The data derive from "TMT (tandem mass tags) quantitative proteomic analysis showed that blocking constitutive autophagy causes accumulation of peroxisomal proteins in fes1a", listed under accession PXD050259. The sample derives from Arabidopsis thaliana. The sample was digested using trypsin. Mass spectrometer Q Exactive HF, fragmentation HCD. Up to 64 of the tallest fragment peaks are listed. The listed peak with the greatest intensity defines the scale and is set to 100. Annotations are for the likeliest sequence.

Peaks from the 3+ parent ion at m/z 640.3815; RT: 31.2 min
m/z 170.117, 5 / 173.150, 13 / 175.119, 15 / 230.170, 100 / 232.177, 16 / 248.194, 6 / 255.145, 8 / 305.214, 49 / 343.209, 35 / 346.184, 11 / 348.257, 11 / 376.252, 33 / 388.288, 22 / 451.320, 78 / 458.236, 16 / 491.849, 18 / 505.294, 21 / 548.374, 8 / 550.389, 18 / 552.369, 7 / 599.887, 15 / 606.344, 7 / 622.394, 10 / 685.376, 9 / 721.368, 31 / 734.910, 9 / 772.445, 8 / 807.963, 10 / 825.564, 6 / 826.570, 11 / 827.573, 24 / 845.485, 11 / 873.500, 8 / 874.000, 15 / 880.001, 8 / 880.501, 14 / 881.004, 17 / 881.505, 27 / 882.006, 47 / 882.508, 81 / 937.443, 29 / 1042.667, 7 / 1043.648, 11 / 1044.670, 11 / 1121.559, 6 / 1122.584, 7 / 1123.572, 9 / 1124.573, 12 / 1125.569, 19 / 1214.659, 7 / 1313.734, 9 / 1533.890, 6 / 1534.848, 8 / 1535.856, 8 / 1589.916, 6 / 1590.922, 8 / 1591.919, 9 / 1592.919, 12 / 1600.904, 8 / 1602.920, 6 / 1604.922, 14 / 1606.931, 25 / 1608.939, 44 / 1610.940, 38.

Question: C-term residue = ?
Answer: Lysine, written K.

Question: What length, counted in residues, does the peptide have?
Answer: A total of 9 residues.

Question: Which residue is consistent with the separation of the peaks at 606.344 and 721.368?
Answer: Taking the difference yields 115.024, in agreement with aspartate (D), residue mass 115.027.

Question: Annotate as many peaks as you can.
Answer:
ion	m/z
whole tag	305.214
a(1)	348.257
b(1)	376.252
y(1)	451.320
y(3)(2+)	491.849
b(2)	505.294
y(2)	550.389
y(5)(2+)	599.887
b(3)	606.344
b(7)(2+)	685.376
b(4)	721.368
b(8)(2+)	734.910
y(8)(2+)	772.445
b(6)	937.443

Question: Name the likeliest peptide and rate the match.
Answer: (+304.21)-AETDTDK(+304.21)VK(+304.21)
How sure: very high